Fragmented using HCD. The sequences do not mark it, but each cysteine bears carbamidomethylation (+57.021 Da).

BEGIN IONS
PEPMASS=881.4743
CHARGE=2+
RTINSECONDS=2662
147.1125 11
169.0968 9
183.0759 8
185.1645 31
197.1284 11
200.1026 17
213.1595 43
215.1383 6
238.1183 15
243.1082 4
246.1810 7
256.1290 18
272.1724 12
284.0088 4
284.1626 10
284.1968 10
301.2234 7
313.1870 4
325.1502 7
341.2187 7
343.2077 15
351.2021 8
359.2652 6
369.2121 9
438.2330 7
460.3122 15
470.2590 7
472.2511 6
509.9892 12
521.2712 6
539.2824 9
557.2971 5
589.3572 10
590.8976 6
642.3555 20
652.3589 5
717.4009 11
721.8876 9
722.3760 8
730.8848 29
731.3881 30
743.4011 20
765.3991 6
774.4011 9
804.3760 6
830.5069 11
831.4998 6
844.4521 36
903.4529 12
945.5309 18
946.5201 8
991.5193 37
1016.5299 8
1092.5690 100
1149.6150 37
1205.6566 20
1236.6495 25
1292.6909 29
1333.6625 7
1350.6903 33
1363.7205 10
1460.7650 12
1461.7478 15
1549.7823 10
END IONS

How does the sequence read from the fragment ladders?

From precursor m/z 881.4743 and charge 2+, the neutral mass comes to 1760.934 Da.

Starting from water plus a proton (19.018), the y series reads from the C-terminus:
y2 272.1724: +253.1546 = tentatively P + R, order unknown
y3 343.2077: +71.0353 = A
y4 472.2511: +129.0434 = E
y6 642.3555: +170.1044 = tentatively A + V, or G + L/I, order unknown
y7 743.4011: +101.0456 = T
y8 844.4521: +101.0510 = T
y9 991.5193: +147.0672 = F
y10 1092.5690: +101.0497 = T
y11 1205.6566: +113.0876 = L/I
y12 1292.6909: +87.0343 = S
y13 1363.7205: +71.0296 = A
y14 1460.7650: +97.0445 = P
Final y -> MH+: 301.18 = a gap that this step does not resolve

b series, reading in from the N-terminus, initial value a proton (1.007):
b2 215.1383: +214.1310 = tentatively L/I + T, order unknown
b ion 470.2590: +255.1207 = a gap that this step does not resolve
b ion 557.2971: +87.0381 = S

From b 215.1383, y 1460.7650 and the neutral mass: 87.05 = S

So far the sequence reads {214.1310}SPASLTFTT{170.1044}EA{253.1546}, with masses in place of the unread parts. I and L are not distinguished.

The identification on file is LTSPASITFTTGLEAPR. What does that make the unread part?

- LT: calculated 214.132, observed 214.1310
- GL: calculated 170.106, observed 170.1044
- PR: calculated 253.154, observed 253.1546
Total: 1760.931 Da calculated, 1760.934 Da from the precursor.

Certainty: very strong
Ions assigned: 169.0968 -> int(PA), 197.1284 -> b2-H2O, 215.1383 -> b2, 238.1183 -> int(SPA-H2O), 256.1290 -> int(SPA), 272.1724 -> y2, 284.1626 -> b3-H2O, 343.2077 -> y3, 369.2121 -> int(PASI), 470.2590 -> b5, 472.2511 -> y4, 539.2824 -> b6-H2O, 557.2971 -> b6, 642.3555 -> y6, 652.3589 -> b7-H2O, 721.8876 -> y14-H2O 2+, 722.3760 -> y14-NH3 2+, 730.8848 -> y14 2+, 731.3881 -> y14 2+ iso1, 743.4011 -> y7, 765.3991 -> y15-H2O 2+, 774.4011 -> y15 2+, 844.4521 -> y8, 991.5193 -> y9, 1092.5690 -> y10, 1205.6566 -> y11, 1292.6909 -> y12, 1363.7205 -> y13, 1460.7650 -> y14